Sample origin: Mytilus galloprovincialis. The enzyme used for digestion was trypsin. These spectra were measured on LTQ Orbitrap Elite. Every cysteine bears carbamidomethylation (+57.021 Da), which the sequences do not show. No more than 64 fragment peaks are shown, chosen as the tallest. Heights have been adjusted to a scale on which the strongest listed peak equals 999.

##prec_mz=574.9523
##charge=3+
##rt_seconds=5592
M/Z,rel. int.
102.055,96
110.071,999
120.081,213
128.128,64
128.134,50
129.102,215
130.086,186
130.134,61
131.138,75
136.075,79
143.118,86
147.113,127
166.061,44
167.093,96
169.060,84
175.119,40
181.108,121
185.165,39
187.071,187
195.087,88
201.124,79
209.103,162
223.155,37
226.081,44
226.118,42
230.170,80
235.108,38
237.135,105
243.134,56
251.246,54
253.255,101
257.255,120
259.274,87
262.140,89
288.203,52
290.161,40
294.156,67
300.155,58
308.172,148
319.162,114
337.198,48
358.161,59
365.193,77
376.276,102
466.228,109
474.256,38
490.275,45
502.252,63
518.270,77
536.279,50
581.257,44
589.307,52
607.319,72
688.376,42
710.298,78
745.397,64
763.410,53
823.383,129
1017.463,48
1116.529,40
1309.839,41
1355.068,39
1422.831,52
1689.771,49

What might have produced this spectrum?
EGIVHAVGHLEDFGDK (confidence 0.99)

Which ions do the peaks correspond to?
110.071	immonium H
129.102	y1-H2O
120.081	immonium F
187.071	b2
130.086	y1-NH3
209.103	internal HA
308.172	internal VHA
823.383	y7
147.113	y1
181.108	internal HA-CO
319.162	y3
466.228	y4
237.135	internal VH
102.055	a1
167.093	internal GH-CO
262.140	y2
195.087	internal GH
169.060	b2-H2O
710.298	y6
518.270	b5-H2O
365.193	internal HAVG
607.319	b6
294.156	internal VGH
745.397	b8-H2O
358.161	internal LED
300.155	b3
243.134	internal LE
763.410	b8
589.307	b6-H2O
536.279	b5
1017.463	y9
581.257	y5
688.376	b7-H2O
1116.529	y10

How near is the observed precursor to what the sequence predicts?
The error is -1.3 ppm relative to the theoretical m/z of 574.9530.